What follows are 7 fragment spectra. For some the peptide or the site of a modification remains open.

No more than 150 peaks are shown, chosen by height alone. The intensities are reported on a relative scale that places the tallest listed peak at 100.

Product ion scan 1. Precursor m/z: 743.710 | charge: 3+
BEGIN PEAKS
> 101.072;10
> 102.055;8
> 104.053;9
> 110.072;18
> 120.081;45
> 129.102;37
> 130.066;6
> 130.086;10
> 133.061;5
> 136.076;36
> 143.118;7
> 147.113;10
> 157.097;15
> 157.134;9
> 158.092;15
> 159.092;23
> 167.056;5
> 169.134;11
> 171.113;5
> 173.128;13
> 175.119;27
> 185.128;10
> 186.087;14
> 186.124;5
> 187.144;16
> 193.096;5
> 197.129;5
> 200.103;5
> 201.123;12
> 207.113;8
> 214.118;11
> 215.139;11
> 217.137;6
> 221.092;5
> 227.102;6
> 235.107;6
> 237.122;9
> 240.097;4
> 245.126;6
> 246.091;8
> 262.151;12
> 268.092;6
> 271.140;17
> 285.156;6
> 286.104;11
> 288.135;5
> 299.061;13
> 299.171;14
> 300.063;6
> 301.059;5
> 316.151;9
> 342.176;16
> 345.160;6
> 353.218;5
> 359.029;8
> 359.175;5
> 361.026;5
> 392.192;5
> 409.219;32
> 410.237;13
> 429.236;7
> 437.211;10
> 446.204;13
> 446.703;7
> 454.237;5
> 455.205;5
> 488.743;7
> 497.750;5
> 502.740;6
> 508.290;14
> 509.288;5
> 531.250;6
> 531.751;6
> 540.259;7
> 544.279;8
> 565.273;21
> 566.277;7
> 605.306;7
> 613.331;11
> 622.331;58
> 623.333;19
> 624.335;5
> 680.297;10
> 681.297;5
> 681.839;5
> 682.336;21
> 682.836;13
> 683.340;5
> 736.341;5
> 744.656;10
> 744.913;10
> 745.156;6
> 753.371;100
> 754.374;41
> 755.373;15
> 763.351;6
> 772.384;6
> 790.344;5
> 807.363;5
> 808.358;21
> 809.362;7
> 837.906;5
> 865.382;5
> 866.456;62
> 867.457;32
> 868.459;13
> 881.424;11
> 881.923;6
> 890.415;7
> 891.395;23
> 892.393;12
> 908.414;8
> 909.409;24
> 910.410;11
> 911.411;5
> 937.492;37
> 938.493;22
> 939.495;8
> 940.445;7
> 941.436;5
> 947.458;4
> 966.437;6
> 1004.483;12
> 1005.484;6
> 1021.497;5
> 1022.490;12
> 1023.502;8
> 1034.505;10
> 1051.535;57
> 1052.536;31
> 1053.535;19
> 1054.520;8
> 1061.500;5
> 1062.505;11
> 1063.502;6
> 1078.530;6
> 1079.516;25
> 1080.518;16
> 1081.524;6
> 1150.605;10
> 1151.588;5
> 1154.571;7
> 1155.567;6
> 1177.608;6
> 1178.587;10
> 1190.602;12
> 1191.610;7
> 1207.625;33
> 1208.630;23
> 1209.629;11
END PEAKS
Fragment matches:
y1 +R: 175.119
y2 +S: 262.151
y3 +F: 409.219
y4 +V: 508.290
y5 +N: 622.331
y6 +M: 753.371
y7 +L: 866.456
y8 +A: 937.492
y9 +N: 1051.535
y10 +V: 1150.605
y11 +G: 1207.625
b2 +LA: 185.128
b4 +DH: 437.211
b5 +Q: 565.273
b6 +N(deam): 680.297
b7 +Q: 808.358
b8 +T: 909.409
b8 2+: 455.205
b9 +I: 1022.490
b10 +G: 1079.516
b10 2+: 540.259
b11 +V: 1178.587
b13 2+ +NA: 682.336
y1-NH3: 158.092
y2-NH3: 245.126
y3-NH3: 392.192
y5-NH3: 605.306
y6-NH3: 736.341
y9-NH3: 1034.505
y11-NH3: 1190.602
b7-H2O: 790.344
b8-H2O: 891.395
b8-H2O 2+: 446.204
b9-H2O: 1004.483
b9-H2O 2+: 502.740
b10-H2O: 1061.500
b10-H2O 2+: 531.250
b10-NH3 2+: 531.751
a2: 157.134
int. GV-CO: 129.102
int. IG-CO: 143.118
int. GV: 157.097
int. IG: 171.113
int. NA: 186.087
int. VN-CO: 186.124
int. TI-CO: 187.144
int. TI-H2O: 197.129
int. FS-CO: 207.113
int. VN: 214.118
int. TI: 215.139
int. FS: 235.107
int. MN: 246.091
int. GVN: 271.140
int. VNA: 285.156
int. NAL: 299.171
int. GVNA: 342.176
int. MNV: 345.160
int. LMN: 359.175
immonium Q: 101.072
immonium M: 104.053
immonium H: 110.072
immonium F: 120.081
b8-H2O 2+ 13C: 446.703
b5 13C: 566.277
y5 13C: 623.333
y5 13C2: 624.335
b6 13C: 681.297
b13 2+ 13C: 682.836
b13 2+ 13C2: 683.340
y6 13C: 754.374
y6 13C2: 755.373
b7 13C: 809.362
y7 13C: 867.457
y7 13C2: 868.459
b8-H2O 13C: 892.393
b8 13C: 910.410
b8 13C2: 911.411
y8 13C: 938.493
y8 13C2: 939.495
b9-H2O 13C: 1005.484
b9 13C: 1023.502
y9 13C: 1052.536
y9 13C2: 1053.535
b10 13C: 1080.518
b10 13C2: 1081.524
y11-NH3 13C: 1191.610
y11 13C: 1208.630
y11 13C2: 1209.629
Proposed peptide: LADHQN(deam)QTIGVNALMNVFSR
How sure: firm, 98%

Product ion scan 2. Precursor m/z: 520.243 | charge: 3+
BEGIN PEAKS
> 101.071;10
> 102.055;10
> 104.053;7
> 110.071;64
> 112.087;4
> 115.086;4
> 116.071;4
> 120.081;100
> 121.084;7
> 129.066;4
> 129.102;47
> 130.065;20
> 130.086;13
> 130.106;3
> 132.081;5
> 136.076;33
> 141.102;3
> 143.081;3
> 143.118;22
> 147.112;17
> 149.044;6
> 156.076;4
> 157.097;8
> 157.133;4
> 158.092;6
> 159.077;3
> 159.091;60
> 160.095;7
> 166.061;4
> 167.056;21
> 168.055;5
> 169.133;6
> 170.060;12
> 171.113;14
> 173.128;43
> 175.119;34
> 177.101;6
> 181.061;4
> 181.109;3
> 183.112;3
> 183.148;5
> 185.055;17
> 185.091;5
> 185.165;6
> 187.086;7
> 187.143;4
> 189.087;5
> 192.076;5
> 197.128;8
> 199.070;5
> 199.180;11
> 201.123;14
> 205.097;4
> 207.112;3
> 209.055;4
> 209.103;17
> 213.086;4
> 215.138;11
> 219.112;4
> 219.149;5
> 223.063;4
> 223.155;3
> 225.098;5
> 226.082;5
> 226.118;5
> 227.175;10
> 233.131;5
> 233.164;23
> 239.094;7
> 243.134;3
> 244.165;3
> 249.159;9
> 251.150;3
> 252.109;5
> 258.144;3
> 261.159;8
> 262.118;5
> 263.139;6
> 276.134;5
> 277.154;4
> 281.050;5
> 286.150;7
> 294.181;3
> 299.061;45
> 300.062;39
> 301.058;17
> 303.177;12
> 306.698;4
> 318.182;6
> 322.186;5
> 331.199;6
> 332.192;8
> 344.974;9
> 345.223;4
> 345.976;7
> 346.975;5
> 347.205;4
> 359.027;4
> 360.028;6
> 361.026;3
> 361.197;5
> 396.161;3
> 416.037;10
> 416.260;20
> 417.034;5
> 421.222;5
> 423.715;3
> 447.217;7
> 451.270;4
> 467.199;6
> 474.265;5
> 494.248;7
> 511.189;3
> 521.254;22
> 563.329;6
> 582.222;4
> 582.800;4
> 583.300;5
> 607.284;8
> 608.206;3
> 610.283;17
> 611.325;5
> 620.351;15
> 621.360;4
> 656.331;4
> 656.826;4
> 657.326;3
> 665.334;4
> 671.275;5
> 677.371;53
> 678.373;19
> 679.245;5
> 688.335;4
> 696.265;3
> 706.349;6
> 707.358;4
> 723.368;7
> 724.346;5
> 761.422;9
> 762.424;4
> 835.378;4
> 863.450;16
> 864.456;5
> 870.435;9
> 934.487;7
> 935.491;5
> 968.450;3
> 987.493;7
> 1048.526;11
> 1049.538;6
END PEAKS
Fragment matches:
y1 +R: 175.119
y2 +Q: 303.177
y3 +I: 416.260
y4 +F: 563.329
y5 +G: 620.351
y6 +G: 677.371
y7 +W: 863.450
y8 +A: 934.487
y9 +N: 1048.526
b5: 511.189
b7 +NA: 696.265
y1-NH3: 158.092
y2-NH3: 286.150
y7-NH3 2+: 423.715
b6-NH3: 608.206
b7-NH3: 679.245
int. GGF: 262.118
int. GFI: 318.182
int. GSHN: 396.161
immonium Q: 101.071
immonium H: 110.071
immonium R-NH3: 112.087
immonium F: 120.081
immonium W: 159.091
immonium F 13C: 121.084
immonium W 13C: 160.095
y5 13C: 621.360
y6 13C: 678.373
y7 13C: 864.456
y8 13C: 935.491
y9 13C: 1049.538
Proposed peptide: NN(deam)GSHNAWGGFIQR
How sure: good, 85%
Not ruled out: N(deam)NGSHNAWGGFIQR, speculative, 5%

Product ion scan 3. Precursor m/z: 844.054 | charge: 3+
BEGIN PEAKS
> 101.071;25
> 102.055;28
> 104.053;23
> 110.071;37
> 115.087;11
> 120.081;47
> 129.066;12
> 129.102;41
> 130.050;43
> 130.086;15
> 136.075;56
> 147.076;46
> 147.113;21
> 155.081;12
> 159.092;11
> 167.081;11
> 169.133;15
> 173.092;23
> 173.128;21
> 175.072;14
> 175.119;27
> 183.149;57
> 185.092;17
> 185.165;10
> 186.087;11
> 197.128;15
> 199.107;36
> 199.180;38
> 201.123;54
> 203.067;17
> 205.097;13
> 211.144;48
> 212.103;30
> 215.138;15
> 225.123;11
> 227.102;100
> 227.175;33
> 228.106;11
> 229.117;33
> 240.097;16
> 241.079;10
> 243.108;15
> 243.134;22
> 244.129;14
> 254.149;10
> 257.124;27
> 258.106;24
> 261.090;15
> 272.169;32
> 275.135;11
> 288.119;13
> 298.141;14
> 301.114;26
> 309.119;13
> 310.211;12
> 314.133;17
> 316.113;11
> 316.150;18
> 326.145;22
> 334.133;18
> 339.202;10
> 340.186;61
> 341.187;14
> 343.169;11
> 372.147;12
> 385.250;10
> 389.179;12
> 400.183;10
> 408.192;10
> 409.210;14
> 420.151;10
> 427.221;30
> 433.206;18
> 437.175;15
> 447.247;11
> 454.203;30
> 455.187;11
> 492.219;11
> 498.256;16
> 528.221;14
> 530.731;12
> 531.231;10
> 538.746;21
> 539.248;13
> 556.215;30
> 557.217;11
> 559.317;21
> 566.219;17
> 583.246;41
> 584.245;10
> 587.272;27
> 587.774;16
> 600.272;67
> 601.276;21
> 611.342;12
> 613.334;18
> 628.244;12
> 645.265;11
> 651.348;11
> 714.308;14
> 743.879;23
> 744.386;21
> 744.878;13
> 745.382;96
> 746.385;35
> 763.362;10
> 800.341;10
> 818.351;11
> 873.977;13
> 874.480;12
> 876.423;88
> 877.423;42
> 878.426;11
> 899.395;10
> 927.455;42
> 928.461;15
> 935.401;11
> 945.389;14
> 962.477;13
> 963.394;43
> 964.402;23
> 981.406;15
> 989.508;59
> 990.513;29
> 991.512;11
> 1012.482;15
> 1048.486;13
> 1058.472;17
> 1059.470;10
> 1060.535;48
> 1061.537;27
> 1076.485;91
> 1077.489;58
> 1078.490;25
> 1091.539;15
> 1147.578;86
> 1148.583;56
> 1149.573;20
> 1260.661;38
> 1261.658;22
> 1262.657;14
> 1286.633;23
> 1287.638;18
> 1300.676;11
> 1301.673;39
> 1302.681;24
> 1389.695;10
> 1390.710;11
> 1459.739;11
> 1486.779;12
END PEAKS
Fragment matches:
y1 +Q: 147.076
y2 +Q: 275.135
y3 +N: 389.179
y5 +PN: 600.272
y6 +N: 714.308
b5: 556.215
b8 +PYF: 963.394
b9 +L: 1076.485
b9 2+: 538.746
b10 2+ +P: 587.272
b11 +I: 1286.633
y1-H2O: 129.066
y1-NH3: 130.050
y2-H2O: 257.124
y2-NH3: 258.106
y3-NH3: 372.147
y5-NH3: 583.246
b5-CH4SO: 492.219
b8-H2O: 945.389
b9-CH4SO: 1012.482
b9-H2O: 1058.472
a1: 102.055
a2: 173.092
a5: 528.221
a8: 935.401
a9: 1048.486
int. N(deam)GQ: 301.114
int. PIV: 310.211
int. NPN: 326.145
int. VN(deam)GQ: 400.183
int. PYF: 408.192
int. PNNQ: 454.203
immonium Q: 101.071
immonium M: 104.053
immonium H: 110.071
immonium F: 120.081
immonium Y: 136.075
b9 2+ 13C: 539.248
b5 13C: 557.217
y5-NH3 13C: 584.245
b10 2+ 13C: 587.774
y5 13C: 601.276
b8 13C: 964.402
b9-H2O 13C: 1059.470
b9 13C: 1077.489
b9 13C2: 1078.490
b11 13C: 1287.638
Proposed peptide: EAM(ox)AHPYFLPIVN(deam)GQMNPNNQQ
How sure: good, 85%

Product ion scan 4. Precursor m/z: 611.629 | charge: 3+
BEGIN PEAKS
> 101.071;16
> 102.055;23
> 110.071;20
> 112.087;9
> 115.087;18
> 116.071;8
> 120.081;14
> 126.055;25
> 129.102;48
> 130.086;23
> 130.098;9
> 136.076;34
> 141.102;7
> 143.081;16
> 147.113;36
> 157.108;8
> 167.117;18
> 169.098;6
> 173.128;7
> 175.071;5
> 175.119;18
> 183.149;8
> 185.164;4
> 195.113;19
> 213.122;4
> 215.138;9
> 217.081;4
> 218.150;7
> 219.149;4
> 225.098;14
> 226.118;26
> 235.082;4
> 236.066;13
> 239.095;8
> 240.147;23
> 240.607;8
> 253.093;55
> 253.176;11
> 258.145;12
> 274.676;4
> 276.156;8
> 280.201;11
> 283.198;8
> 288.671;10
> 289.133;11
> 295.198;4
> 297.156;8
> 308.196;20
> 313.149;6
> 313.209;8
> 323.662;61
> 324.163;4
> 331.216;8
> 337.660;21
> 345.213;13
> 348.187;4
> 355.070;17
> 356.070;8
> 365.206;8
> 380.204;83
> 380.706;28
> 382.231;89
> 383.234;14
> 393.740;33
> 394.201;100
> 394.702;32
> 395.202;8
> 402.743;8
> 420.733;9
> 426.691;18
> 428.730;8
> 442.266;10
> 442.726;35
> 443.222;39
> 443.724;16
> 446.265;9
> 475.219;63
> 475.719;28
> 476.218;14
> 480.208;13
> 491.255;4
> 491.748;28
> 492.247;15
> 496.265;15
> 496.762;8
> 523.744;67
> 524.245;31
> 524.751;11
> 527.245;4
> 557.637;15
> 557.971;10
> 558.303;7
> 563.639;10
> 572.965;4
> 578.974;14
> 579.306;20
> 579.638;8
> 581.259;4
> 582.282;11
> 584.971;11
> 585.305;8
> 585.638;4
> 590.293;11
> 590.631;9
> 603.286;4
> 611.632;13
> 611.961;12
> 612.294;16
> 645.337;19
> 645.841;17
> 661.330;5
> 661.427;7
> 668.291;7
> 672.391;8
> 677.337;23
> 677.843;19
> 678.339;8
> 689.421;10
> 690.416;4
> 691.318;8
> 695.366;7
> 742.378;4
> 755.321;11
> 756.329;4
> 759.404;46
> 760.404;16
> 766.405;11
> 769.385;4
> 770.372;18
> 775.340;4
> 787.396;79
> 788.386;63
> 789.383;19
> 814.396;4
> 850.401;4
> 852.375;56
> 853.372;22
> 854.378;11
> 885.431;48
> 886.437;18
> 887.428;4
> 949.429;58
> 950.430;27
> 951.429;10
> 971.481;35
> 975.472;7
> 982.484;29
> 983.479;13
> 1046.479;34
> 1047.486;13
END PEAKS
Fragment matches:
y1 +K: 147.113
y2 +E: 276.156
y5 +SAM(ox): 581.259
y6 +S: 668.291
y7 +S: 755.321
y8 +P: 852.375
y8 2+: 426.691
y9 +P: 949.429
y9 2+: 475.219
y10 +P: 1046.479
y10 2+: 523.744
y13 2+ +PPL: 677.337
b2 +RR: 313.209
b2 2+: 157.108
b3 +S(ph): 480.208
b3 2+: 240.607
b4 2+ +P: 289.133
b5 2+ +P: 337.660
b6 +L: 787.396
b6 2+: 394.201
b7 2+ +P: 442.726
b8 2+ +P: 491.255
y1-H2O: 129.102
y1-NH3: 130.086
y2-H2O: 258.145
y4-H2O: 476.218
y9-CH4SO: 885.431
y9-CH4SO 2+: 443.222
y10-CH4SO: 982.484
y10-CH4SO 2+: 491.748
y13-CH4SO 2+: 645.337
b2-H2O: 295.198
b3-H3PO4: 382.231
b4-H3PO4 2+: 240.147
b5-H3PO4 2+: 288.671
b6-H3PO4: 689.421
b6-H2O: 769.385
b6-NH3: 770.372
b6-H3PO4 2+: 345.213
b7-H3PO4 2+: 393.740
b8-H3PO4 2+: 442.266
a6: 759.404
prec-H3PO4 3+: 578.974
prec-CH4SO 3+: 590.293
prec 3+: 611.632
int. PP-CO: 167.117
int. SS: 175.071
int. PP: 195.113
int. PPL: 308.196
int. PPSSSA: 527.245
immonium E: 102.055
immonium R-NH3: 112.087
b3-H3PO4 13C: 383.234
b6 2+ 13C: 394.702
b6 2+ 13C2: 395.202
y9-CH4SO 2+ 13C: 443.724
y9 2+ 13C: 475.719
y10-CH4SO 2+ 13C: 492.247
y10 2+ 13C: 524.245
y10 2+ 13C2: 524.751
prec-H3PO4 3+ 13C: 579.306
prec-H3PO4 3+ 13C2: 579.638
prec-CH4SO 3+ 13C: 590.631
prec 3+ 13C: 611.961
prec 3+ 13C2: 612.294
y13-CH4SO 2+ 13C: 645.841
y13 2+ 13C: 677.843
y13 2+ 13C2: 678.339
y7 13C: 756.329
a6 13C: 760.404
y8 13C: 853.372
y8 13C2: 854.378
y9-CH4SO 13C: 886.437
y9 13C: 950.430
y9 13C2: 951.429
y10-CH4SO 13C: 983.479
y10 13C: 1047.486
Proposed peptide: RRS(ph)PPLPPPSSSAM(ox)EK
How sure: firm, 99%

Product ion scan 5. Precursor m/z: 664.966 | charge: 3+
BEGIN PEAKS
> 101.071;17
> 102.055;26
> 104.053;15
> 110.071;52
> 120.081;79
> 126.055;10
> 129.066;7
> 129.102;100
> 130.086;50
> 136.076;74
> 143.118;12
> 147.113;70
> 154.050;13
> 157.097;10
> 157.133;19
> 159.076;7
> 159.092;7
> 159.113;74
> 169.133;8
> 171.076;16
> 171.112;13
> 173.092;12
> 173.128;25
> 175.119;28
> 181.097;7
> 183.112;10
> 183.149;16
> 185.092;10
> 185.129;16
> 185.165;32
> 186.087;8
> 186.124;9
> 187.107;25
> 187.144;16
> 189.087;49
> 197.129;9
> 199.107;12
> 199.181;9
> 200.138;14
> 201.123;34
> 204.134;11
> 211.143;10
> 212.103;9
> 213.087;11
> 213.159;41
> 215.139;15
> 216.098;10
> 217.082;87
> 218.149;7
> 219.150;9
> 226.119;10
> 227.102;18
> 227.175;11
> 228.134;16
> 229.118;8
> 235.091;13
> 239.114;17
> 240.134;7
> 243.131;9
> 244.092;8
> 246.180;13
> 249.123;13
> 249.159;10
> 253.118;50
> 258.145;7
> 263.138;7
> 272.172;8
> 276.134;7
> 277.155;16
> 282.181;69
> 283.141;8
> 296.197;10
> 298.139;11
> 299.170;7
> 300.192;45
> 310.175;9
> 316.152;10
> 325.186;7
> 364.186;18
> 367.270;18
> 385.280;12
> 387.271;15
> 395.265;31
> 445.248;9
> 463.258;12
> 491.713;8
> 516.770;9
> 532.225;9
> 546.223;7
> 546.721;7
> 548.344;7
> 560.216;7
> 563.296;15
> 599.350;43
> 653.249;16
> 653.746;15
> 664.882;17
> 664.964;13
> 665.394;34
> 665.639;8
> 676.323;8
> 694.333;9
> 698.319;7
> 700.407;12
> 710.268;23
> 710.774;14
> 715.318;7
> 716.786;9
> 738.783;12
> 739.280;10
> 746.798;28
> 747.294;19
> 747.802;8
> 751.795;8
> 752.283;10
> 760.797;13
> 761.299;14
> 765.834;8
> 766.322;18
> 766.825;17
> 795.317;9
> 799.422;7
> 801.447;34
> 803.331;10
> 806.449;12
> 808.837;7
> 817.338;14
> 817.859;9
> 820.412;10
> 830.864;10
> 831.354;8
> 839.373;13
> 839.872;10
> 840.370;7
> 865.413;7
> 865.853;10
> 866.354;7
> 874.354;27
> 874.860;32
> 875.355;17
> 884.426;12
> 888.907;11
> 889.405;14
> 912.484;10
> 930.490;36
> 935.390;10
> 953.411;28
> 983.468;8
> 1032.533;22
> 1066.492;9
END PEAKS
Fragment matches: no ion series assigned
Proposed peptide: unassigned

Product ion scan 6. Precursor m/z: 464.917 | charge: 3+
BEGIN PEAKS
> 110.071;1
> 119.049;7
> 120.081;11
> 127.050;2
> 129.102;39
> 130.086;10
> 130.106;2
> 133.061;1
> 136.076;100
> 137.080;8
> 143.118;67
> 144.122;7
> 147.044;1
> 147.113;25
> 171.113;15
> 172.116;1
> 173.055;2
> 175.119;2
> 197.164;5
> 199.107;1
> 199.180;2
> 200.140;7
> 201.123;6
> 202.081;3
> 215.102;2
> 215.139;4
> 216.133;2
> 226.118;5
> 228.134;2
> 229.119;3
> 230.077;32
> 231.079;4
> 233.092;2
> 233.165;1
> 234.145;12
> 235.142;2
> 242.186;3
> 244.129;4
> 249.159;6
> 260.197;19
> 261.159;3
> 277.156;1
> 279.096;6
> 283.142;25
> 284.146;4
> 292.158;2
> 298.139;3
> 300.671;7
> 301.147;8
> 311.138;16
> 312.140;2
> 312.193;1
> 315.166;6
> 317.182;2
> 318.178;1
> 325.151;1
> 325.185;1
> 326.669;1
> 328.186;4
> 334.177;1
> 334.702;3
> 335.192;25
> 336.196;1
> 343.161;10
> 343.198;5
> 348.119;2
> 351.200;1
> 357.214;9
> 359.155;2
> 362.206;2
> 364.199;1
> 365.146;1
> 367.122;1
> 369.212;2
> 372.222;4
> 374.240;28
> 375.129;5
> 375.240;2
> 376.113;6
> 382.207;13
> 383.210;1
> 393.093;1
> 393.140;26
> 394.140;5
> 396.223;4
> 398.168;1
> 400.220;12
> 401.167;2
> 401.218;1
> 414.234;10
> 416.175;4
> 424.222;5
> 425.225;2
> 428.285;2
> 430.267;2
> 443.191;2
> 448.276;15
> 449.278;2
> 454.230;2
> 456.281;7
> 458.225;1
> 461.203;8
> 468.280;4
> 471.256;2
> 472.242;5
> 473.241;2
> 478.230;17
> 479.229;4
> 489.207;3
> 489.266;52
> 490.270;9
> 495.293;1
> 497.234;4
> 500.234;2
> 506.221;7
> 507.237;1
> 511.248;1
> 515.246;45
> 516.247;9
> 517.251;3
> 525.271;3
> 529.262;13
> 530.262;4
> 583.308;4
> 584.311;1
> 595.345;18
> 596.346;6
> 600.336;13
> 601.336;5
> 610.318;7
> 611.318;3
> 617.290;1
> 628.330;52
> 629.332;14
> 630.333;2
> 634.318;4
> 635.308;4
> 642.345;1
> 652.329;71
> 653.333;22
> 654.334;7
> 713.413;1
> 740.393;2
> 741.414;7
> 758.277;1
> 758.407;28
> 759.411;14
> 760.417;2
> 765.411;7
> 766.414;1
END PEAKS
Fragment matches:
y1 +K: 147.113
y2 +I: 260.197
y3 +N: 374.240
y4 +N(deam): 489.266
y5 +Y: 652.329
y5 2+: 326.669
y6 +L: 765.411
b2 +GD: 173.055
b3 +K: 301.147
b4 +V: 400.220
b5 +D: 515.246
b6 +I: 628.330
b7 +L: 741.414
y1-H2O: 129.102
y1-NH3: 130.086
y2-H2O: 242.186
y3-NH3: 357.214
y4-H2O: 471.256
y4-NH3: 472.242
y5-NH3: 635.308
b3-H2O: 283.142
b4-H2O: 382.207
b5-H2O: 497.234
b6-H2O: 610.318
b7-H2O 2+: 362.206
a4: 372.222
a6: 600.336
int. NI-CO: 200.140
int. DI-CO: 201.123
int. N(deam)N-CO: 202.081
int. VD: 215.102
int. DK-CO: 216.133
int. NI: 228.134
int. DI: 229.119
int. N(deam)N: 230.077
int. DK: 244.129
int. LY-CO: 249.159
int. LY: 277.156
int. YN(deam): 279.096
int. VDI: 328.186
int. N(deam)NI: 343.161
int. DKV: 343.198
int. YN(deam)N: 393.140
int. KVDI: 456.281
int. DKVD: 458.225
int. LYN(deam)N: 506.221
immonium Y: 136.076
y1-H2O 13C: 130.106
immonium Y 13C: 137.080
int. N(deam)N 13C: 231.079
b3-H2O 13C: 284.146
y3 13C: 375.240
b4-H2O 13C: 383.210
int. YN(deam)N 13C: 394.140
y4-NH3 13C: 473.241
y4 13C: 490.270
b5 13C: 516.247
b5 13C2: 517.251
a6 13C: 601.336
b6-H2O 13C: 611.318
b6 13C: 629.332
b6 13C2: 630.333
y5 13C: 653.333
y5 13C2: 654.334
y6 13C: 766.414
Proposed peptide: GDKVDILYN(deam)NIK
How sure: good, 95%

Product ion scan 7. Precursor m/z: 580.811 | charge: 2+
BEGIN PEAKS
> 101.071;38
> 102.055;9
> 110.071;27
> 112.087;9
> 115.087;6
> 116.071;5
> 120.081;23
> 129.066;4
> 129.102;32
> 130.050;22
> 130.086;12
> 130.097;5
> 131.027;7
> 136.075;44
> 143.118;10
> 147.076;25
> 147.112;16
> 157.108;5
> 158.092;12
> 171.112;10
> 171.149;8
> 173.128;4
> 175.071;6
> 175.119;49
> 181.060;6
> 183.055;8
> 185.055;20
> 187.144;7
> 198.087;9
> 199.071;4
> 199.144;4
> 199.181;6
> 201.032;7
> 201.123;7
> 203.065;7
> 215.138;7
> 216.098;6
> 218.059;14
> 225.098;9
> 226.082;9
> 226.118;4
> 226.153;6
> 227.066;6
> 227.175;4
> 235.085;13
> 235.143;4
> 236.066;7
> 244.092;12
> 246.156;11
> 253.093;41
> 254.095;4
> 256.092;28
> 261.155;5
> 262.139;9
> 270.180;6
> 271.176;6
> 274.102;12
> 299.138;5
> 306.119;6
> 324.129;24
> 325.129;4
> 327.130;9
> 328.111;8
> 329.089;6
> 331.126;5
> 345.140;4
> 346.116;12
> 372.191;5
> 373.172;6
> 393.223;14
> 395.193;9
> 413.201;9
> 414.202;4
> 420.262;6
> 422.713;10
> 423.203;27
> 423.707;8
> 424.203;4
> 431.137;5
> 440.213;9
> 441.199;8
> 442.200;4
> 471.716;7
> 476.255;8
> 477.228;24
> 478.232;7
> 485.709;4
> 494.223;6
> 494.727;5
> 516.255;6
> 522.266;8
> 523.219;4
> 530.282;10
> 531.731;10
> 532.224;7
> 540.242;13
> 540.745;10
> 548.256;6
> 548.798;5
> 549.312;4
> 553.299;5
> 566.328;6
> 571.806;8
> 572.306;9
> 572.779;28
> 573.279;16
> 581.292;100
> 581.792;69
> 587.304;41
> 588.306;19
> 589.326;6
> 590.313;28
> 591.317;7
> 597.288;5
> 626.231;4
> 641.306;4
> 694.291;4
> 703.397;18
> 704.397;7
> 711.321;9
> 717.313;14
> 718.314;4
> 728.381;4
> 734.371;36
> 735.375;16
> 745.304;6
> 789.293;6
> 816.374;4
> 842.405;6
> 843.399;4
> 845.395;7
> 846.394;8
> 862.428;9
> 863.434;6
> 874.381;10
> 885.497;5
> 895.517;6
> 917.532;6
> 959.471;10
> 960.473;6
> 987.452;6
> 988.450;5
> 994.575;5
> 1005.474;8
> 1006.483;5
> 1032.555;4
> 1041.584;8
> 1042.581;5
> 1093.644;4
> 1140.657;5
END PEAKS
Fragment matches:
y1 +K: 147.112
y2 +N(deam): 262.139
y4 +SQ: 477.228
y5 +L: 590.313
y6 +I: 703.397
y8 +TL: 917.532
y9 +D: 1032.555
b2 +QD: 244.092
b3 +T: 345.140
y1-H2O: 129.102
y1-NH3: 130.086
y3-NH3: 373.172
b2-H2O: 226.082
b2-NH3: 227.066
b3-H2O: 327.130
b3-NH3: 328.111
b4-H2O: 440.213
b4-NH3: 441.199
b5-H2O: 553.299
a1: 101.071
a2: 216.098
prec-H2O 2+: 571.806
b4-NH3 13C: 442.200
y4 13C: 478.232
prec-H2O 2+ 13C: 572.306
y5 13C: 591.317
y6 13C: 704.397
Proposed peptide: QDTLILSQN(deam)K
How sure: firm, 99%

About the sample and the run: Species sampled: Drosophila melanogaster. For digestion, trypsin was used. Precursors were fragmented using HCD; instrument: Q Exactive.